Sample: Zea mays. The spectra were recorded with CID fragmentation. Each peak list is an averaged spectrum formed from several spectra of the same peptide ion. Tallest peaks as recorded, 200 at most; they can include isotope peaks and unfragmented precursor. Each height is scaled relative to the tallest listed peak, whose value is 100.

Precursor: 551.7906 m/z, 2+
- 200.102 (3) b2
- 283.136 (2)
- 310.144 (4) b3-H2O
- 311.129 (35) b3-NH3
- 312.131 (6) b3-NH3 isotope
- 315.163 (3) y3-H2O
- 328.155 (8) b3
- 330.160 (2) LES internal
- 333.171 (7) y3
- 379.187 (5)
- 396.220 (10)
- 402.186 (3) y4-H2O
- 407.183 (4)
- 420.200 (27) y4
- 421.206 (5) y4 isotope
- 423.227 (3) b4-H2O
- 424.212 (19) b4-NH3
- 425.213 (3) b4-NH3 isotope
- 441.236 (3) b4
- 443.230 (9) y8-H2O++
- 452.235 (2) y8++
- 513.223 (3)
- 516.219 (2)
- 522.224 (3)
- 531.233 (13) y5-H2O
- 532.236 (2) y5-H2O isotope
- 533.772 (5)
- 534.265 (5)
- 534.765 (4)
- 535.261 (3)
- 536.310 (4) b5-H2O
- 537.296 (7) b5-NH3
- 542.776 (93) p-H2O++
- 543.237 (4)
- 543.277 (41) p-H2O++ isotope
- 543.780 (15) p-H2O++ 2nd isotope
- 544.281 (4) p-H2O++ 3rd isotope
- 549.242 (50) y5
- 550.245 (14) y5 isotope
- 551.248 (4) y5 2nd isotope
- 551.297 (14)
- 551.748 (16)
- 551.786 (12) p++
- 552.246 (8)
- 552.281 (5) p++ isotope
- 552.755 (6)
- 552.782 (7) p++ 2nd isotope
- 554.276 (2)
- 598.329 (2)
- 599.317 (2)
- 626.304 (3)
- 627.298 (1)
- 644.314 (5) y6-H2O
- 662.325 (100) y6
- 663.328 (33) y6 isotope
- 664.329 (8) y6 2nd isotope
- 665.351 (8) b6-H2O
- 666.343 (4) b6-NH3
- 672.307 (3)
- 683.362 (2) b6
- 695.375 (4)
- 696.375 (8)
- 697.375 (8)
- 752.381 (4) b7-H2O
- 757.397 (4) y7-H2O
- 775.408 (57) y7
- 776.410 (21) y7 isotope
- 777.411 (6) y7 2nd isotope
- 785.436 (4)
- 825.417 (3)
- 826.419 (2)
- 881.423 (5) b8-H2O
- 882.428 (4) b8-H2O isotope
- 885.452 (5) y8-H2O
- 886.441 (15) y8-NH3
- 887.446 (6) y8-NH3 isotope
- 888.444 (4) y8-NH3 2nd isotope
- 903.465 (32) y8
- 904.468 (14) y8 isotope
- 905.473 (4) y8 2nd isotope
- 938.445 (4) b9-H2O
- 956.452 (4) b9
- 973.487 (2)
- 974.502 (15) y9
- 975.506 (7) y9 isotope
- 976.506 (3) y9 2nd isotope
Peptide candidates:
#1 QAQILESEGK: 0.99
PTMs: none
Theoretical neutral mass: 1101.5666 Da